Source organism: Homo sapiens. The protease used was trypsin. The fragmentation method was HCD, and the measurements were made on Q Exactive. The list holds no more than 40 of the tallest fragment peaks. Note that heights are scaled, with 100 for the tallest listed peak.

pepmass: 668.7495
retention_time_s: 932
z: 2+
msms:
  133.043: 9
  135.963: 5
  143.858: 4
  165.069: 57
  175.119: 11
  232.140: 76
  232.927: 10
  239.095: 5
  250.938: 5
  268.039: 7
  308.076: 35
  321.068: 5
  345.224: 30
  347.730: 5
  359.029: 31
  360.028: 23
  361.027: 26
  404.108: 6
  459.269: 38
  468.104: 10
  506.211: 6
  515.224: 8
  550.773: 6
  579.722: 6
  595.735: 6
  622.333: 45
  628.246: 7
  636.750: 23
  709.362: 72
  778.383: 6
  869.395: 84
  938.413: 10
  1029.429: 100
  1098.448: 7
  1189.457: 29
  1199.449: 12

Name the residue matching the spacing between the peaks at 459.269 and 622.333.
The gap amounts to 163.064; the matching residue is tyrosine (Y) at residue mass 163.063.

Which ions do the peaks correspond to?
175.119 is y1 +R, 232.140 is y2 +G, 345.224 is y3 +I, 459.269 is y4 +N, 622.333 is y5 +Y, 709.362 is y6 +S, 869.395 is y7 +C[+57.0215], 1029.429 is y8 +C[+57.0215], 515.224 is y8++, 1189.457 is y9 +C[+57.0215], 308.076 is b2 +M[+15.9949]C[+57.0215], 468.104 is b3 +C[+57.0215], 506.211 is y8-H2O++, 404.108 is b3-CH4SO, 636.750 is parent-CH4SO++, 321.068 is internal-C[+57.0215]C[+57.0215], 133.043 is C(cam) immonium

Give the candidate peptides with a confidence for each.
M[+15.9949]C[+57.0215]C[+57.0215]C[+57.0215]SYNIGR
Certainty: 0.99

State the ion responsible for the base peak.
It is y8 at m/z 1029.429: the last 8 residues (CCSYNIGR), charge 1+.

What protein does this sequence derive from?
Fibrillin-1 (FBN1, P35555), residues 1718 to 1727.

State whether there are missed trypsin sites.
There are none.